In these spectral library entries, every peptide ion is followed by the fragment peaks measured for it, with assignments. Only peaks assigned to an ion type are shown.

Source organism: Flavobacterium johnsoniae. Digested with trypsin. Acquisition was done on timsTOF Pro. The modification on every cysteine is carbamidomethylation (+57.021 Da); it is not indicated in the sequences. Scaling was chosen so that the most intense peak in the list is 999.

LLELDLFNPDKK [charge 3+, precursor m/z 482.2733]
[275.206, 183] (y(2))
[358.161, 142] (int(ELD))
[390.235, 188] (y(3))
[471.244, 311] (int(LELD))
[487.291, 574] (y(4))
[545.297, 203] (y(9)^2+)
[584.307, 309] (y(5)-NH3)
[600.814, 135] (y(10)-H2O^2+)
[601.315, 275] (y(10)-NH3^2+)
[601.328, 594] (y(5))
[748.401, 755] (y(6))
[976.511, 999] (y(8))
[1089.598, 193] (y(9))
Confidence: 99%